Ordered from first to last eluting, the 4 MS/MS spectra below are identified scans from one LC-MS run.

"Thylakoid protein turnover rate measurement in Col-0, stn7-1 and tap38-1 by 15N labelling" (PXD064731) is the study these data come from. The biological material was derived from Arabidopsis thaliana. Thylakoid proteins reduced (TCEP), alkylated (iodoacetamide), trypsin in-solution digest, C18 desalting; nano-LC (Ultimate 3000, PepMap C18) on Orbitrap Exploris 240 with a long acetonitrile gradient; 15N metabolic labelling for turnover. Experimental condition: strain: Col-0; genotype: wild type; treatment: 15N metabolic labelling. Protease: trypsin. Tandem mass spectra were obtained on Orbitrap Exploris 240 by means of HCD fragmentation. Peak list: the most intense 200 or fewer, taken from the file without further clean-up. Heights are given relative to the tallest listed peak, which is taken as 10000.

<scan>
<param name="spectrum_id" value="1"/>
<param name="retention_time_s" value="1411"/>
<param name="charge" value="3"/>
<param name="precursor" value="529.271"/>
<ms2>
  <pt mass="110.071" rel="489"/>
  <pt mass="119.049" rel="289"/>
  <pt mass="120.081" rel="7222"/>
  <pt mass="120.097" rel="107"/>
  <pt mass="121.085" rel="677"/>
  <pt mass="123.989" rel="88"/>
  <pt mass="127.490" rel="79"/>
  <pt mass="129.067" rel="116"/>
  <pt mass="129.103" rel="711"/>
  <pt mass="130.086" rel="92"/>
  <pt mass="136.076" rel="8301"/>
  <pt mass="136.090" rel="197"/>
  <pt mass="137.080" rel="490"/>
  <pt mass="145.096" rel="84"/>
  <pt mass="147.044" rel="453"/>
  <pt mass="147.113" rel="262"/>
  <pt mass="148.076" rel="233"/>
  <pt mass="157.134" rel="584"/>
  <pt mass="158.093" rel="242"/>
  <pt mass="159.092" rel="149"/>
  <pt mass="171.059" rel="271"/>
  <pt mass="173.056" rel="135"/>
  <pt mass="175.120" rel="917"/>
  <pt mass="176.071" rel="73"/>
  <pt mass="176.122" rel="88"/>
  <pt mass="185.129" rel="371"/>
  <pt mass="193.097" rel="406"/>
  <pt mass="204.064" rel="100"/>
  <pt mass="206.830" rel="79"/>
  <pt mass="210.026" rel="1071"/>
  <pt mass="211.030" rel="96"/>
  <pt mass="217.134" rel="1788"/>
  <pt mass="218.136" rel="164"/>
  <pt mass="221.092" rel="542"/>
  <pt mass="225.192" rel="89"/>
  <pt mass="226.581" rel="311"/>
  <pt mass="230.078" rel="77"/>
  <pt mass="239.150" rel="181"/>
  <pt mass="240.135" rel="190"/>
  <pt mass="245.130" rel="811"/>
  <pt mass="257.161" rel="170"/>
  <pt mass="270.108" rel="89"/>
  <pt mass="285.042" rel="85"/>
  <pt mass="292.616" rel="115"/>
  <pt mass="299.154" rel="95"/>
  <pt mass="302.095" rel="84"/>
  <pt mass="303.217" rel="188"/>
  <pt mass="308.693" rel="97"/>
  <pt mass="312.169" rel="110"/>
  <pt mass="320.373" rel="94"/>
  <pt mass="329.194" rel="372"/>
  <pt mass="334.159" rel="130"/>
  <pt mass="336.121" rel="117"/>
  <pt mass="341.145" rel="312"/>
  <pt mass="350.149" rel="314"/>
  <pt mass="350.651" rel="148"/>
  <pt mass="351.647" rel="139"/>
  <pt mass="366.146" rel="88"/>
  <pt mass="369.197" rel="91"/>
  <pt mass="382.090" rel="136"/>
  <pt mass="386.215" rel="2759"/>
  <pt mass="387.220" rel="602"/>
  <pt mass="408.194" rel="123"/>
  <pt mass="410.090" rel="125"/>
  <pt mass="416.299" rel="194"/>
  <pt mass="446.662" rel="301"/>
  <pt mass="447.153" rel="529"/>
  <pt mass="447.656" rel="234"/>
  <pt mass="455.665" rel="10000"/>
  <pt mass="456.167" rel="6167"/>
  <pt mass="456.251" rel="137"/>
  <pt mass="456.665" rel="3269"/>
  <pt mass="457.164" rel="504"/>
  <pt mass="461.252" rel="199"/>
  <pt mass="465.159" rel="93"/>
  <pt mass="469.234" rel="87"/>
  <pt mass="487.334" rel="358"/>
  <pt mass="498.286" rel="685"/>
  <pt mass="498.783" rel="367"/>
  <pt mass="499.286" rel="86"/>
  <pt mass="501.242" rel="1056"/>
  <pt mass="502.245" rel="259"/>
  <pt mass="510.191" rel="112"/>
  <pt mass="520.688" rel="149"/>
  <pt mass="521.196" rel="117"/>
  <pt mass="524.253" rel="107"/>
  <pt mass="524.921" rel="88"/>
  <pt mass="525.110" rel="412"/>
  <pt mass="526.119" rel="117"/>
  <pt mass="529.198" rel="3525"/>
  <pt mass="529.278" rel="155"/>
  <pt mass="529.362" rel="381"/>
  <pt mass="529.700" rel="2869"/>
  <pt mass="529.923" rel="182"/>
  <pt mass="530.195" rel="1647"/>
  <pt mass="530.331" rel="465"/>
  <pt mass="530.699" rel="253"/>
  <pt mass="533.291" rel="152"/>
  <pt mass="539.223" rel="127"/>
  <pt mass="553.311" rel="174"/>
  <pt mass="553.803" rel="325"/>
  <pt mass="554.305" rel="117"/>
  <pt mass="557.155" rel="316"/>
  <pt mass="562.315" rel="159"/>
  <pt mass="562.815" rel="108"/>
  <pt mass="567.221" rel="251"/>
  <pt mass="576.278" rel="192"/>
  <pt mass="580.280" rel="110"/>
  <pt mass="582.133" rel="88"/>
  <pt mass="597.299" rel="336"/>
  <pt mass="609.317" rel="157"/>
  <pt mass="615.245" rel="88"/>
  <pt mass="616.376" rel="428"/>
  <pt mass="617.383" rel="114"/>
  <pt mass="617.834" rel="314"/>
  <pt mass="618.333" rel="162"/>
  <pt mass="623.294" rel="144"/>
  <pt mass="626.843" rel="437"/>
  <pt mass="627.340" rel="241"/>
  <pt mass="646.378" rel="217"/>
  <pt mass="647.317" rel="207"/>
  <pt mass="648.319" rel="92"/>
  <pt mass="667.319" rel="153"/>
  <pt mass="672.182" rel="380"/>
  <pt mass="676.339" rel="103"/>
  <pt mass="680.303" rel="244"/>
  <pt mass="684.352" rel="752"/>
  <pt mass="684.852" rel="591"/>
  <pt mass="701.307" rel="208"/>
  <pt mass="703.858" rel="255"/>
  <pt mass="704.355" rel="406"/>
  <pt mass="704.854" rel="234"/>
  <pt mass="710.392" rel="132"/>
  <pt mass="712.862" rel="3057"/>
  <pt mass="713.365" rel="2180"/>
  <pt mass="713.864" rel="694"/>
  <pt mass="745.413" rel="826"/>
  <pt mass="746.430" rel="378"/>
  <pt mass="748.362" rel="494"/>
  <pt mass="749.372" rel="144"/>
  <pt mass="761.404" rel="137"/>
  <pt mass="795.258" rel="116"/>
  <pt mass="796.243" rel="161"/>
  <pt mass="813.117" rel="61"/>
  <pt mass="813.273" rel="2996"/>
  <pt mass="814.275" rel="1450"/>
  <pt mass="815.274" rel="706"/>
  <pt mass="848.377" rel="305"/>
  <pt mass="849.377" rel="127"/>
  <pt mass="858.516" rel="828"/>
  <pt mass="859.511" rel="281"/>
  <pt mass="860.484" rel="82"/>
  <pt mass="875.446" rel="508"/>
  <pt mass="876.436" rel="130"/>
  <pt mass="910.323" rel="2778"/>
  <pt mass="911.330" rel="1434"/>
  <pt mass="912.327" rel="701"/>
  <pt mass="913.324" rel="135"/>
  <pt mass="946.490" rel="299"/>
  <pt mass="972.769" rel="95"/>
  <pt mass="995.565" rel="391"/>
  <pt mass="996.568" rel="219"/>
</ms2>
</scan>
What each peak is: [(147.11, "y1"), (461.25, "y4"), (576.28, "y5"), (647.32, "y6"), (748.36, "y7"), (876.44, "y8"), (257.16, "b2"), (469.23, "b4"), (597.30, "b5"), (299.15, "b5(2+)"), (710.39, "b6"), (129.10, "y1-H2O"), (130.09, "y1-NH3"), (239.15, "b2-H2O"), (240.14, "b2-NH3"), (120.08, "b2-H2O(2+)"), (580.28, "b5-NH3"), (159.09, "imm(W)"), (648.32, "y6 13C"), (749.37, "y7 13C")]
Suggested sequence: KQPDQLQTADGWAK (prob. 0.99)

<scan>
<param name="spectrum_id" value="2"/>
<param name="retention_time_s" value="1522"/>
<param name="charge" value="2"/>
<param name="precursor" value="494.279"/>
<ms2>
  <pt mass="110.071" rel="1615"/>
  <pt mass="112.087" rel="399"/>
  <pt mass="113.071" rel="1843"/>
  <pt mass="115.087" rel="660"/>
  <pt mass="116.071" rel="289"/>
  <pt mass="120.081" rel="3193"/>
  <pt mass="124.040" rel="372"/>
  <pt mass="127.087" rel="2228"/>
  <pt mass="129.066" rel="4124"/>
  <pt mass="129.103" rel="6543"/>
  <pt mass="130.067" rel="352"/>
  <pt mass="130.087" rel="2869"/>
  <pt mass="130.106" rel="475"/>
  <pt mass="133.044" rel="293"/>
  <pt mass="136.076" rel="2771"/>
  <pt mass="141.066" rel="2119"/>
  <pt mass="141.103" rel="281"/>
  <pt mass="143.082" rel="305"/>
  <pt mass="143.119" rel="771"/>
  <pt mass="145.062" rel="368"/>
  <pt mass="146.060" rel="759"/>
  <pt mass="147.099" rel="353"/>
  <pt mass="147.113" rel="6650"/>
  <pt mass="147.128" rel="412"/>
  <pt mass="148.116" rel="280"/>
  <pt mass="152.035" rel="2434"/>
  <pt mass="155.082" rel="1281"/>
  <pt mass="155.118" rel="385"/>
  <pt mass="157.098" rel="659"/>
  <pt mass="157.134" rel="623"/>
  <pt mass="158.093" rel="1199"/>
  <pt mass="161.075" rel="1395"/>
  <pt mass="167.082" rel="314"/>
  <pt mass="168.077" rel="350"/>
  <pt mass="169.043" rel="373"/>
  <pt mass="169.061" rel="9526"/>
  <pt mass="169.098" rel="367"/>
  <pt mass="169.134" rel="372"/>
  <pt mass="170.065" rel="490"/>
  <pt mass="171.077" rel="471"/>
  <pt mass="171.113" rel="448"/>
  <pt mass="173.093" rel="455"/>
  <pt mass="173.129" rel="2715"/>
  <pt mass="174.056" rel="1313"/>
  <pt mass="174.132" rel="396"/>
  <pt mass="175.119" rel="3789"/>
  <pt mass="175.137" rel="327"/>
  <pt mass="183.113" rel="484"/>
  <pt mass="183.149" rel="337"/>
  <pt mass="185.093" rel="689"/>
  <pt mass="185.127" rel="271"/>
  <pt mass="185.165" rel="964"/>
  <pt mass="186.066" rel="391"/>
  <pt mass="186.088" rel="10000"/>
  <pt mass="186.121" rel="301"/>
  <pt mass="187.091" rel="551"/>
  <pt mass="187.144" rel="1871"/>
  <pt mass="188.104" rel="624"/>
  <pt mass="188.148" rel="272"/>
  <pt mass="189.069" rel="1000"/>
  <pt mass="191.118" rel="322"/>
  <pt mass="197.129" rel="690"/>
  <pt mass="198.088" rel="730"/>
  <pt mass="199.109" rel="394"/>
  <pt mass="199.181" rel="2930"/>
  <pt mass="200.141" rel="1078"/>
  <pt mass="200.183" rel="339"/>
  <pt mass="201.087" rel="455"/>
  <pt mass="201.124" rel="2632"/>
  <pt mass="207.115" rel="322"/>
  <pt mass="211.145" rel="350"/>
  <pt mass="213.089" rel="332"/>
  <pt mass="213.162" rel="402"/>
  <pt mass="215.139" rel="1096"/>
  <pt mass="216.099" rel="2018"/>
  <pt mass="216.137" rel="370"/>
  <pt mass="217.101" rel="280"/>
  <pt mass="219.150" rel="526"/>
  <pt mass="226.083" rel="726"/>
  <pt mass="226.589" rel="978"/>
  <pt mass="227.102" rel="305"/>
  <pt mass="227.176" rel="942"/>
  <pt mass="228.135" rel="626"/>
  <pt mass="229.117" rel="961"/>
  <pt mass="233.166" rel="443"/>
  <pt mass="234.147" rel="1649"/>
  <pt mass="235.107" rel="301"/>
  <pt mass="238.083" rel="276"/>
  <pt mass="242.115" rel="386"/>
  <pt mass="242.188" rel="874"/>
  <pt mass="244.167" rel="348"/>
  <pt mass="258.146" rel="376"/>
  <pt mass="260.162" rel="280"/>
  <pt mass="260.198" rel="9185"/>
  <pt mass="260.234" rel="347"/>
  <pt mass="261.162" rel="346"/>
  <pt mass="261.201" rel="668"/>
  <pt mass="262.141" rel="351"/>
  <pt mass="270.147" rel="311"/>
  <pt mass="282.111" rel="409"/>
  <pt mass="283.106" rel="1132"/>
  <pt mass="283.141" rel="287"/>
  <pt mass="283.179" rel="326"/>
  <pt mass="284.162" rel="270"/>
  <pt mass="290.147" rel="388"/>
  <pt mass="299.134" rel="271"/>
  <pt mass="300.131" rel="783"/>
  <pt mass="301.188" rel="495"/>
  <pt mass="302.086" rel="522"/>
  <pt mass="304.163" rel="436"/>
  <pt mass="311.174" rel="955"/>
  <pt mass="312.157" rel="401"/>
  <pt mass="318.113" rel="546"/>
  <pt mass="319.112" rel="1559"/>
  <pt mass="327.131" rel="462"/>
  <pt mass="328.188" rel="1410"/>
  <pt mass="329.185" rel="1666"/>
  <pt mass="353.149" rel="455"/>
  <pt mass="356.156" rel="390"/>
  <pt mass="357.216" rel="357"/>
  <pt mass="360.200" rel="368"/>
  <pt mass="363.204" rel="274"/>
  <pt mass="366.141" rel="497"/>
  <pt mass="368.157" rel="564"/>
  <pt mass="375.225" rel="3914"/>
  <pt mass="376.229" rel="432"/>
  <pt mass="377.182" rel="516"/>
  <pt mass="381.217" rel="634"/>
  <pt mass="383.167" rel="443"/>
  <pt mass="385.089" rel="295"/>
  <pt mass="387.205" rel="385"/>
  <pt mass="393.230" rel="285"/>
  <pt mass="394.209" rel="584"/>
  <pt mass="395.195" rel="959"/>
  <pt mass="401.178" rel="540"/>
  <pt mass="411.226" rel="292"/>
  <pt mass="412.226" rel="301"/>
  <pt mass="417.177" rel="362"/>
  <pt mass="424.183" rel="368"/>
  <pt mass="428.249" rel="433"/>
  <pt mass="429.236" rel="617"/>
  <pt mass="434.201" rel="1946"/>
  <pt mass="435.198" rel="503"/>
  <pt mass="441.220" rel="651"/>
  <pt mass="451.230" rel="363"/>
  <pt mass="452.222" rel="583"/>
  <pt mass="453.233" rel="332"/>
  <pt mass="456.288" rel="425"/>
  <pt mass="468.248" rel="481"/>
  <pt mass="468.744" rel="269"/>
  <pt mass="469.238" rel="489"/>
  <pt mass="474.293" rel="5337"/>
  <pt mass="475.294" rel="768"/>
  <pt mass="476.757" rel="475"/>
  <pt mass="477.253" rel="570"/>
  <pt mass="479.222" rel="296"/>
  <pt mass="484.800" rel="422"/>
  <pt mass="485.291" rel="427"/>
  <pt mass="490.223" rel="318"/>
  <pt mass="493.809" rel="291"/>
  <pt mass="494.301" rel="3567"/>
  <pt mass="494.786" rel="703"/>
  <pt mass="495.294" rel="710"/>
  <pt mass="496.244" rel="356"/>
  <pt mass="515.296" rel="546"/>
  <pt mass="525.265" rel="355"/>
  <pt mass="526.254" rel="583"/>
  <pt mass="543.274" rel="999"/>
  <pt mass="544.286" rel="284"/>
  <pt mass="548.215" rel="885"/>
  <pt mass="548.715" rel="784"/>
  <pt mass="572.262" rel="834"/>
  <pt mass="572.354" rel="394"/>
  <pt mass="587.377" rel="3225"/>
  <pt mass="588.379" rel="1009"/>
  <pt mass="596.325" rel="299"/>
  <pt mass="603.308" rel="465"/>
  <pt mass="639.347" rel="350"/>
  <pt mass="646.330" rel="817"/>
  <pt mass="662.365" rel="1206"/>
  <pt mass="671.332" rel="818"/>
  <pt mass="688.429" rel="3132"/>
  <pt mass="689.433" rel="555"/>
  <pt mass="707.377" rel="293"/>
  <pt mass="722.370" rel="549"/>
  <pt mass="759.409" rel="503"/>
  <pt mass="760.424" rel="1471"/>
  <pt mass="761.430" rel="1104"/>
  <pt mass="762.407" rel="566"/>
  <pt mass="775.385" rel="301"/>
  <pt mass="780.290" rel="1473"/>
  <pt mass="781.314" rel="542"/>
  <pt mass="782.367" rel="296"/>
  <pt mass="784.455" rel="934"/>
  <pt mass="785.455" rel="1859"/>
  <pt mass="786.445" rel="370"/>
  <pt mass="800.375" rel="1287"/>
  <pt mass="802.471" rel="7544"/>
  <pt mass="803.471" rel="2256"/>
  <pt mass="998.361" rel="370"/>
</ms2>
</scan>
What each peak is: [(147.11, "y1"), (260.20, "y2"), (375.23, "y3"), (474.29, "y4"), (587.38, "y5"), (688.43, "y6"), (802.47, "y7"), (186.09, "b2"), (300.13, "b3"), (401.18, "b4"), (129.10, "y1-H2O"), (130.09, "y1-NH3"), (242.19, "y2-H2O"), (357.22, "y3-H2O"), (784.46, "y7-H2O"), (168.08, "b2-H2O"), (169.06, "b2-NH3"), (283.11, "b3-NH3"), (383.17, "b4-H2O"), (158.09, "a2"), (185.17, "int(IV-CO)"), (187.14, "int(TI-CO)"), (188.10, "int(NT-CO)"), (197.13, "int(TI-H2O)"), (198.09, "int(NT-H2O)"), (201.12, "int(DL-CO)"), (213.16, "int(IV)"), (215.14, "int(TI)"), (216.10, "int(NT)"), (229.12, "int(DL)"), (311.17, "int(NTI-H2O)"), (328.19, "int(IVD)"), (329.19, "int(NTI)"), (428.25, "int(NTIV)"), (429.24, "int(TIVD)"), (130.11, "y1-H2O 13C"), (148.12, "y1 13C"), (170.07, "b2-NH3 13C"), (187.09, "b2 13C"), (188.15, "int(TI-CO) 13C"), (217.10, "int(NT) 13C"), (261.20, "y2 13C"), (376.23, "y3 13C"), (475.29, "y4 13C"), (588.38, "y5 13C"), (689.43, "y6 13C"), (803.47, "y7 13C")]
Suggested sequence: GQNTIVDLK (prob. 0.99)

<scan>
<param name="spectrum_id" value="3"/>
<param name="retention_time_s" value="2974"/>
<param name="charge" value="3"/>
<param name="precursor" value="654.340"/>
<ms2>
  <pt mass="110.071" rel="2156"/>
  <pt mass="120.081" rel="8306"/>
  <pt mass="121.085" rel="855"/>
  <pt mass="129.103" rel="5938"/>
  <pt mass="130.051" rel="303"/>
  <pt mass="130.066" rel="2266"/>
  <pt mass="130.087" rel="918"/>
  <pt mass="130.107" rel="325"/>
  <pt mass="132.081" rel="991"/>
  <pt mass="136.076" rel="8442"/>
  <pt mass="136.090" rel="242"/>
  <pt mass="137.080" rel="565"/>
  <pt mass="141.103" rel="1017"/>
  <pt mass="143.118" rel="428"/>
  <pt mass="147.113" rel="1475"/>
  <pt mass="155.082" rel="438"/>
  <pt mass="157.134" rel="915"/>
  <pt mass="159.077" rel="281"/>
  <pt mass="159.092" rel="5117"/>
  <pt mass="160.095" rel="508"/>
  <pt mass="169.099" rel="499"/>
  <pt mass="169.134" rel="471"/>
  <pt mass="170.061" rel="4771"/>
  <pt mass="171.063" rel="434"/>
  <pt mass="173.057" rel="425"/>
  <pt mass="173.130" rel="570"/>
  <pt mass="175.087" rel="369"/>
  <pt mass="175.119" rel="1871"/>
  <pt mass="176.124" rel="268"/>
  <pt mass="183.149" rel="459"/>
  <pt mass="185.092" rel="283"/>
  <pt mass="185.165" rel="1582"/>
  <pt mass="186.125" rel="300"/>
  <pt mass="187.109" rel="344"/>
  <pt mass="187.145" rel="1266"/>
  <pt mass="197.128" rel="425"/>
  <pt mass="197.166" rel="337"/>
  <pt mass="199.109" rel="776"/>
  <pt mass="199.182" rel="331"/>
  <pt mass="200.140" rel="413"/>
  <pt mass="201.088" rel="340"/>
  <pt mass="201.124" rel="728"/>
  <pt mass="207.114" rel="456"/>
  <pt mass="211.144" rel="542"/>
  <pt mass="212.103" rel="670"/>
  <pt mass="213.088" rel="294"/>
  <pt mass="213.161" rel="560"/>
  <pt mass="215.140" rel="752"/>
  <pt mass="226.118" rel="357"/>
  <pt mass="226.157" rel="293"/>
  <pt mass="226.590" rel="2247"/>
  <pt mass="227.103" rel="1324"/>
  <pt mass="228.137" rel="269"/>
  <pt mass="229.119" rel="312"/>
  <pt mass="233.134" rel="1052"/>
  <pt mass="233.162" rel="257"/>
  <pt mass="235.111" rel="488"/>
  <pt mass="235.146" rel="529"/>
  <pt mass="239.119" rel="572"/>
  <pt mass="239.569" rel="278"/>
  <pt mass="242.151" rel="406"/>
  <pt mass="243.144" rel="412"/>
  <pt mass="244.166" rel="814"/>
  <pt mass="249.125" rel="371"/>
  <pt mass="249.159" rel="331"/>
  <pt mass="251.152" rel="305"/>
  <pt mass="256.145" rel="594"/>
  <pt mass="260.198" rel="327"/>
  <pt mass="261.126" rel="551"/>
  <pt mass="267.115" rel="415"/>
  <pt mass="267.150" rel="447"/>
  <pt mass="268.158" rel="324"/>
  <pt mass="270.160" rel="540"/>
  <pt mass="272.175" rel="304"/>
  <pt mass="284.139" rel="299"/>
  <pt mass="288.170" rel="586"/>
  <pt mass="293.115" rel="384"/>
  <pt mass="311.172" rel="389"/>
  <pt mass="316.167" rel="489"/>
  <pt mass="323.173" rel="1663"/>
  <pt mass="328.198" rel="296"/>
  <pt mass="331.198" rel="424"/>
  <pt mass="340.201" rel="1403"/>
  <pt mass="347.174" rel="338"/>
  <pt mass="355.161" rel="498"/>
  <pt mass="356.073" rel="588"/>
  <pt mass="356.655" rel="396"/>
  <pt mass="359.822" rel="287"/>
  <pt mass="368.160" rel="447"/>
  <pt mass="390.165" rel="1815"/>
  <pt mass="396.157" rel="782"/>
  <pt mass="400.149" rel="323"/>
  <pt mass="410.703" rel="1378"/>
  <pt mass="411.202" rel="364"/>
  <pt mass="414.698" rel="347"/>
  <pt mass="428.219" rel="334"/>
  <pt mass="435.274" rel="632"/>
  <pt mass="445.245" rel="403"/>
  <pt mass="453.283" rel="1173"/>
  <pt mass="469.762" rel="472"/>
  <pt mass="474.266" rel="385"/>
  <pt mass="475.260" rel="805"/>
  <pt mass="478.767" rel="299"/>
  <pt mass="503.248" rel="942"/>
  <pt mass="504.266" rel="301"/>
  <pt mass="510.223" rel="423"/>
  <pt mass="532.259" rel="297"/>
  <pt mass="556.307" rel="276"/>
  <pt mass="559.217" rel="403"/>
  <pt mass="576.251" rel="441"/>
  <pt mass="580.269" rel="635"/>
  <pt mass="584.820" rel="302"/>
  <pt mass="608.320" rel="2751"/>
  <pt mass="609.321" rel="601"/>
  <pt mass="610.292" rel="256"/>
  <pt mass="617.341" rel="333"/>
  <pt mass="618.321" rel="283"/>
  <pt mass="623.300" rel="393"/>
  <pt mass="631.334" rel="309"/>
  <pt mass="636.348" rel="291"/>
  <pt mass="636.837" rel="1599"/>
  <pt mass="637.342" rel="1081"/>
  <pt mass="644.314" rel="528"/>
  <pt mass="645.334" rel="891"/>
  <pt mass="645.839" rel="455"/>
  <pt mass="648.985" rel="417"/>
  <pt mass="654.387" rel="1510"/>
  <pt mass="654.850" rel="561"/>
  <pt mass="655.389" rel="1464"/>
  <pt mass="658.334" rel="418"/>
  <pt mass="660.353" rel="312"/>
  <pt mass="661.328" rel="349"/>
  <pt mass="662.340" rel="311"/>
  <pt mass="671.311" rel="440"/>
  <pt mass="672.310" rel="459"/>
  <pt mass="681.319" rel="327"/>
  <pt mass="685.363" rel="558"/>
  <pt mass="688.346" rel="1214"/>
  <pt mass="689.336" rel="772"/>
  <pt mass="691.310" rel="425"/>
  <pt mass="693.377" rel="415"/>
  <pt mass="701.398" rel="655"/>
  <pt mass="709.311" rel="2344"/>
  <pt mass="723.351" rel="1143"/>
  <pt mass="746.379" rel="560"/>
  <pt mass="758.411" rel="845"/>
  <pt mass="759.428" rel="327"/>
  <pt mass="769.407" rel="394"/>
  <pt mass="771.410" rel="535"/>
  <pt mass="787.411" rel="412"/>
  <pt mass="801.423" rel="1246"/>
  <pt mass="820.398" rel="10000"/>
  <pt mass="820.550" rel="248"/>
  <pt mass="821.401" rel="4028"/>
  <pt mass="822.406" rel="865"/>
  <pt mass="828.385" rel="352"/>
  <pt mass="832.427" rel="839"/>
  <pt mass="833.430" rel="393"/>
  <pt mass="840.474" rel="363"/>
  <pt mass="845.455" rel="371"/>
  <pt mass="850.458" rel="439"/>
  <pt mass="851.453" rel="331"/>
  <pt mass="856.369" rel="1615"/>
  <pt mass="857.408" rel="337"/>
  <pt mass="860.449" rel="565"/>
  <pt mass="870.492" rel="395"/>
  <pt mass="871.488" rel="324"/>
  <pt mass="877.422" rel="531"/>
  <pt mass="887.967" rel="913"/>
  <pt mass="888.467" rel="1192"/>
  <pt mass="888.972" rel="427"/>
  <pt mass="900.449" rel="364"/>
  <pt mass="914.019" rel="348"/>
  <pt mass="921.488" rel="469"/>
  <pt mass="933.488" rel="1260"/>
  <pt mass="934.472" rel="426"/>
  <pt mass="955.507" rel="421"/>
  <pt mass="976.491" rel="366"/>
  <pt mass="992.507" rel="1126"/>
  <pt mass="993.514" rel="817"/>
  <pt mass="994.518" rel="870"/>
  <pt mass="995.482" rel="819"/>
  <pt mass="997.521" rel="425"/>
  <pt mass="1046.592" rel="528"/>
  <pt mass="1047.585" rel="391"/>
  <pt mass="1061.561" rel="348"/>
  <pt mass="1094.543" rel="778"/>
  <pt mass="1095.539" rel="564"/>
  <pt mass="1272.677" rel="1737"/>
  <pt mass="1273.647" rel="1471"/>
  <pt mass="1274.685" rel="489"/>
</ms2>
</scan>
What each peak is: [(175.12, "y1"), (608.32, "y5"), (723.35, "y6"), (820.40, "y7"), (410.70, "y7(2+)"), (933.49, "y8"), (1272.68, "y11"), (636.84, "y11(2+)"), (693.38, "y12(2+)"), (887.97, "y15(2+)"), (284.14, "b2"), (576.25, "b4"), (689.34, "b5"), (256.15, "a2"), (340.20, "int(PNK)"), (453.28, "int(IPNK)"), (136.08, "imm(Y)"), (159.09, "imm(W)"), (137.08, "imm(Y) 13C"), (160.10, "imm(W) 13C"), (176.12, "y1 13C"), (411.20, "y7(2+) 13C"), (609.32, "y5 13C"), (637.34, "y11(2+) 13C"), (821.40, "y7 13C"), (822.41, "y7 13C2"), (888.47, "y15(2+) 13C"), (888.97, "y15(2+) 13C2")]
Suggested sequence: WPEYIPNKLPDGNYVR (prob. 0.99)

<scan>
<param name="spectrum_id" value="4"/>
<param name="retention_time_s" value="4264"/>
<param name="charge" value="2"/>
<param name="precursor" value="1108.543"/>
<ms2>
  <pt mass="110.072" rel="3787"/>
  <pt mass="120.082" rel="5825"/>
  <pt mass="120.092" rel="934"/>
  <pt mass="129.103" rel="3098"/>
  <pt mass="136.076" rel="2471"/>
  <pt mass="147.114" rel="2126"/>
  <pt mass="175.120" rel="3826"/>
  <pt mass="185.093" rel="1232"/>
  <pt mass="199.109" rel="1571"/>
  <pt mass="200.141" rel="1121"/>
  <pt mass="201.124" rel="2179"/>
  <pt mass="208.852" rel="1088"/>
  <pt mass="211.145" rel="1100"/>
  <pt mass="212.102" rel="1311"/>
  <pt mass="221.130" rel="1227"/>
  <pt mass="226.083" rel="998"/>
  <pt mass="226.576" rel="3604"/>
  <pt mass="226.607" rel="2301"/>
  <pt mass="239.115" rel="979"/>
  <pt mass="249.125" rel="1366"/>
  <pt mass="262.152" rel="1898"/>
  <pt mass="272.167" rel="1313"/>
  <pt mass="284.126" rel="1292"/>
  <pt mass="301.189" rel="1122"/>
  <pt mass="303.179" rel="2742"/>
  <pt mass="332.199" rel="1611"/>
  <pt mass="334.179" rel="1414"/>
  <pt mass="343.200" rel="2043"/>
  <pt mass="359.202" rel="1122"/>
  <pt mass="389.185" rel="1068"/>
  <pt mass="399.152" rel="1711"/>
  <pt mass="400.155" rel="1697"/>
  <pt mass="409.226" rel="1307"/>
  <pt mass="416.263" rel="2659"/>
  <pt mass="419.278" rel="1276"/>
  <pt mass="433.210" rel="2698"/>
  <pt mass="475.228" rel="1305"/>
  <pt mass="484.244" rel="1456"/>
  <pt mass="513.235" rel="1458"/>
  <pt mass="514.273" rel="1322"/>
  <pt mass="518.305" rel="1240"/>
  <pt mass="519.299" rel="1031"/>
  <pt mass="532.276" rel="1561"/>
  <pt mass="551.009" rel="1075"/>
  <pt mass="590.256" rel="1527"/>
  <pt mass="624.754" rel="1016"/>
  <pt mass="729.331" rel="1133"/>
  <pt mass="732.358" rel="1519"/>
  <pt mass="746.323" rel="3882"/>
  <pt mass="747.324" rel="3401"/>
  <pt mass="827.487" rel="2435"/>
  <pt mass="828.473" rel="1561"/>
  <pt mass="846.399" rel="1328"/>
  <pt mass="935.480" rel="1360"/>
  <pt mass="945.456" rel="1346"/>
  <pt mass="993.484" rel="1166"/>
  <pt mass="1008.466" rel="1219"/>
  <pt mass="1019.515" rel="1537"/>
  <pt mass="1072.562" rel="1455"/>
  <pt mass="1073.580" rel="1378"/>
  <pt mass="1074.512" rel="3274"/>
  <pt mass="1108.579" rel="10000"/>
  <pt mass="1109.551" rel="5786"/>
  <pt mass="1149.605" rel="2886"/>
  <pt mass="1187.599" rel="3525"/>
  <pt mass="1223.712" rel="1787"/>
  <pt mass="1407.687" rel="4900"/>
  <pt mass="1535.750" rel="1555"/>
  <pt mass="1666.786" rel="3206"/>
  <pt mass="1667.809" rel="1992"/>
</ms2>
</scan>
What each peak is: [(175.12, "y1"), (416.26, "y4"), (1074.51, "y10"), (1187.60, "y11"), (1407.69, "y13"), (1535.75, "y14"), (1666.79, "y15"), (249.13, "b2"), (433.21, "b4-H2O"), (532.28, "b5-H2O"), (221.13, "a2"), (334.18, "int(GYI)"), (120.08, "imm(F)"), (136.08, "imm(Y)")]
Suggested sequence: TFTTVMQGYIEEGDLDGALR (prob. 0.90)